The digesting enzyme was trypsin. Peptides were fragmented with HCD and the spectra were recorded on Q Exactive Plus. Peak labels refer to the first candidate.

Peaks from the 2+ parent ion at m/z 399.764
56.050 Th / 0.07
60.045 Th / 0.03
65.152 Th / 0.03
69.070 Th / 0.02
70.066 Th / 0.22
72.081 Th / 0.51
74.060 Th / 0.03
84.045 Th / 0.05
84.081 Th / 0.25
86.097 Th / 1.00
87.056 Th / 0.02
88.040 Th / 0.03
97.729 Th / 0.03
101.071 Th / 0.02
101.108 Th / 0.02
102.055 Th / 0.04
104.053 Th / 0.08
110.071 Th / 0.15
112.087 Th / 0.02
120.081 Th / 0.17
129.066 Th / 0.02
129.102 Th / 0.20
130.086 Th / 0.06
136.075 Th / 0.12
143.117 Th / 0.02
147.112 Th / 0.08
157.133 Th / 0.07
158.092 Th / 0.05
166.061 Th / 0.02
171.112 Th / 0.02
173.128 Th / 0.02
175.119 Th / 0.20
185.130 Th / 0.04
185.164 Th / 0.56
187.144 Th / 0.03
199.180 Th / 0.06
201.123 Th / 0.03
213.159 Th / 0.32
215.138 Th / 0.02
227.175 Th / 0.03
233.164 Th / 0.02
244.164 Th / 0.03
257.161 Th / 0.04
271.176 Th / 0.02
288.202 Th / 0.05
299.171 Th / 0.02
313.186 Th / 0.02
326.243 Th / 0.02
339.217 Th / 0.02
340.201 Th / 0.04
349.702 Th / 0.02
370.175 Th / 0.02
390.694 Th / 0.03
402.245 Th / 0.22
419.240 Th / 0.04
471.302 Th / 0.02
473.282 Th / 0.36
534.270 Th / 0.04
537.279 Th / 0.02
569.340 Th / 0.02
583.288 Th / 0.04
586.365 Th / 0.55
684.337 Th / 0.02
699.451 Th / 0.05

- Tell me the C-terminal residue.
  Arginine (R).

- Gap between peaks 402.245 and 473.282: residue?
  Delta = 71.037; match: alanine (A) (residue mass 71.037).

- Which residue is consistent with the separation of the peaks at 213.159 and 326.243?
  Gap: 113.084 | Match: leucine or isoleucine (L/I) | Residue mass: 113.084

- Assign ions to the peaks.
  175.119,y1
402.245,y4
473.282,y5
586.365,y6
699.451,y7
213.159,b2
326.243,b3
158.092,y1-NH3
257.161,y2-NH3
569.340,y6-NH3
185.164,a2
101.071,internal AG-CO
129.066,internal AG
143.117,internal AV-CO
157.133,internal LA-CO
171.112,internal AV
185.130,internal LA
199.180,internal LL-CO
227.175,internal LL
299.171,internal AGAV
313.186,internal LAGA
72.081,Imm-V
86.097,Imm-L/I
112.087,Imm-R-NH3

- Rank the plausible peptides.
  * VLLAGAVR (confidence 99%)

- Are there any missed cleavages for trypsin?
  No.

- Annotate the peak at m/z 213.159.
  The signal at m/z 213.159 corresponds to b2, namely the first 2 residues (VL), charge 1+.

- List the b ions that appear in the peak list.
  b2 and b3.

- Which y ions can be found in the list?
  y1, y4, y5, y6 and y7.